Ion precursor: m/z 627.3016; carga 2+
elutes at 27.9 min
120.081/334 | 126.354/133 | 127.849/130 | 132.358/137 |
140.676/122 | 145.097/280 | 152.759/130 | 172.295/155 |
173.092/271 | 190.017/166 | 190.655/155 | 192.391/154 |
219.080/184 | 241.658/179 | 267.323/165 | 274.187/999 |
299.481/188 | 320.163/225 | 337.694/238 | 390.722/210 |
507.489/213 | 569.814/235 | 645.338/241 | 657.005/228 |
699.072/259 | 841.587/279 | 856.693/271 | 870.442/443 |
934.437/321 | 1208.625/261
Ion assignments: y(2) +VR at 274.187 | y(5) +QQD at 645.338 | y(8) +AM(+15.99)A at 934.437 | b(2) +TA at 173.092 | b(3) +F at 320.163 | y(8)-CH4SO at 870.442 | a(2) at 145.097 | immonium F at 120.081
Sequences that fit:
  TAFAM(+15.99)AQQDVR [90%]
Calculated mass: 1252.5870 Da; Explained intensity: 43%; Backbone bonds with an ion: 4 of 10; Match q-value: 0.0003; Source protein: Beta sliding clamp (THSYN_00010, A0A2K8U1P1); Position in protein: 141-151; Species: Candidatus Thiodictyon; Precursor neutral mass: 1252.589 Da; Order not fixed by the main ion series: T1-A2, A4-A6, Q7-D9, V10-R11

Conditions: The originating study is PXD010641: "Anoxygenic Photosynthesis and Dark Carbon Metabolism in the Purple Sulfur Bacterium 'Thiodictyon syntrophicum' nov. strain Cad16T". The sample is from Candidatus Thiodictyon syntrophicum str. Cad16. Proteins were subjected to digestion with trypsin. The peptide ions were fragmented by HCD; the mass spectrometer was Q Exactive.